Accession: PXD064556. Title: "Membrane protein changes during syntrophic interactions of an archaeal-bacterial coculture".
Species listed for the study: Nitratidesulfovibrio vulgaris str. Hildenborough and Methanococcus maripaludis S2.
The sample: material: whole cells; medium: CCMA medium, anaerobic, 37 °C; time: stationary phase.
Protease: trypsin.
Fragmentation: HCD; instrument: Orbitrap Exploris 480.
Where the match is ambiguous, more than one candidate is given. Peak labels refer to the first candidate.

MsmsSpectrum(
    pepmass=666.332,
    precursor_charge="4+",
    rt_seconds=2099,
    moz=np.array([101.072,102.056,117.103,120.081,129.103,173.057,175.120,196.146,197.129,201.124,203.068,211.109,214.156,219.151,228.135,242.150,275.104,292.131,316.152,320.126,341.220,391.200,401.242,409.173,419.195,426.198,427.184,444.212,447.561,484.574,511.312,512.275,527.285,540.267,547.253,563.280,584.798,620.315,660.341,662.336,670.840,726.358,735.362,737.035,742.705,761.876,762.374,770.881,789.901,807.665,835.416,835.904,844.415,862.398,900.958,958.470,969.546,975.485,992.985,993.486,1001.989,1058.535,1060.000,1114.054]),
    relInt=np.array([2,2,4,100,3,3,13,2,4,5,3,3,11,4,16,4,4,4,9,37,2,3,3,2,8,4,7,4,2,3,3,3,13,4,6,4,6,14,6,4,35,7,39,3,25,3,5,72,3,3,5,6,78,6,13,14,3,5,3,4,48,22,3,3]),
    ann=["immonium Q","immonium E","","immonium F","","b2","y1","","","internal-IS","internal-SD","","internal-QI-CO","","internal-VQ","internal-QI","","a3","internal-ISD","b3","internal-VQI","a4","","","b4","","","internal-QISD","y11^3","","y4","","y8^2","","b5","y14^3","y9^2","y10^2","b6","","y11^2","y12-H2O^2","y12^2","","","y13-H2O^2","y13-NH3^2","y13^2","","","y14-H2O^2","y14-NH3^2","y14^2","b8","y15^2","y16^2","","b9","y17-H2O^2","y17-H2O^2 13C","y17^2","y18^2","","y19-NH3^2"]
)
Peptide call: DGFVQISDIFAETADQEREHAKR
Match probability: 0.99
PTMs: none; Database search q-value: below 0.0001; Neutral mass: 2661.299 Da